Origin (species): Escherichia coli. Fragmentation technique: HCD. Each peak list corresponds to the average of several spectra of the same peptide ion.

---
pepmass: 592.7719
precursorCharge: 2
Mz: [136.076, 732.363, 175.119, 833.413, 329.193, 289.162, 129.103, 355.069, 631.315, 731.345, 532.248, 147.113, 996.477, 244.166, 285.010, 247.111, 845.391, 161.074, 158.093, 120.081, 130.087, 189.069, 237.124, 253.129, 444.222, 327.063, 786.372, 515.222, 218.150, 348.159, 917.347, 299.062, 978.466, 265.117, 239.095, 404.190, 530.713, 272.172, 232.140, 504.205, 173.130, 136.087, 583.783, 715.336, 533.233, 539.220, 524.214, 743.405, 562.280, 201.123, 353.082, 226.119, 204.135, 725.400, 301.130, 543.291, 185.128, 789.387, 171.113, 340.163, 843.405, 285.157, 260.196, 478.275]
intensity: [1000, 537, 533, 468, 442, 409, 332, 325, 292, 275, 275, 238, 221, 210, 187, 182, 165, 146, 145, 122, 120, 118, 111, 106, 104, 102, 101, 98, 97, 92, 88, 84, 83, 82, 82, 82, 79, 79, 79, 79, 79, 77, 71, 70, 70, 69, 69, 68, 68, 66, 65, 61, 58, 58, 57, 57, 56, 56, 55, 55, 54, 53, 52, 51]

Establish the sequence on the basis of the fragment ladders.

The precursor is at m/z 592.7719, its charge is 2+, and its neutral mass is 1183.529 Da.

y series | from C-terminus | start H2O + H+ (19.018):
y1 175.119: +156.101 = R
y2 232.140: +57.021 = G
y3 289.162: +57.022 = G
y4 404.190: +115.028 = D
y5 532.248: +128.058 = Q
y6 631.315: +99.067 = V
y7 732.363: +101.048 = T
y8 833.413: +101.050 = T
y9 996.477: +163.064 = Y
Gap from the last y ion to MH+: 188.06 = a gap, perhaps G + M

That gives [188.06 Da]YTTVQDGGR; these steps do not settle the rest.

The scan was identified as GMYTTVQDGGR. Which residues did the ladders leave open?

GM accounts for the 188.06 gap (calc. 188.062).
Calculated mass 1183.529 Da; observed 1183.529 Da.

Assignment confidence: 99%
Peak assignments:
- 175.119: y1
- 232.140: y2
- 289.162: y3
- 404.190: y4
- 532.248: y5
- 631.315: y6
- 732.363: y7
- 833.413: y8
- 996.477: y9
- 189.069: b2
- 158.093: y1-NH3
- 515.222: y5-NH3
- 715.336: y7-NH3
- 978.466: y9-H2O
- 161.074: a2
- 173.130: TV-CO internal
- 201.123: TV internal
- 237.124: YT-CO internal
- 247.111: YT-H2O internal
- 265.117: YT internal
- 136.076: immonium Y